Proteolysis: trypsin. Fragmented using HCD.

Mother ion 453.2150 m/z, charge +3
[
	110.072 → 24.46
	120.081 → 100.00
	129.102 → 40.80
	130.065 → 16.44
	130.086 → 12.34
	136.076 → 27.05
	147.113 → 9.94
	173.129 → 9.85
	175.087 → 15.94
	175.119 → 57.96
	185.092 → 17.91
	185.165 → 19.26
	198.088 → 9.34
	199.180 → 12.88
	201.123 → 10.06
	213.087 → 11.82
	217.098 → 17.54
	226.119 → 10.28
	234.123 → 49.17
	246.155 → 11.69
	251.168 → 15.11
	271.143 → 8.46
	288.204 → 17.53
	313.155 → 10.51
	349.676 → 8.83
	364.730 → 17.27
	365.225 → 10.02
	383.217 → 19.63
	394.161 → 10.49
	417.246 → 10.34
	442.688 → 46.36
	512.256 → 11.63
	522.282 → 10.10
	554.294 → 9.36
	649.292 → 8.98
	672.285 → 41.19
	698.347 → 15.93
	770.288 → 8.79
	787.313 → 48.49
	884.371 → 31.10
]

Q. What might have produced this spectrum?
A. NFLVPDC(cam)EHAR
Certainty: very strong, 99%
Next best: none found

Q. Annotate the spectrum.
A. 110.072 [immonium H]; 120.081 [immonium F]; 175.119 [y1]; 185.092 [internal PD-CO]; 213.087 [internal PD]; 234.123 [a2]; 246.155 [y2]; 383.217 [y3]; 394.161 [y6^2]; 442.688 [y7^2]; 512.256 [y4]; 554.294 [b5-NH3]; 672.285 [y5]; 770.288 [y6-NH3]; 787.313 [y6]; 884.371 [y7]

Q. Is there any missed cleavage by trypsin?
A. It has none.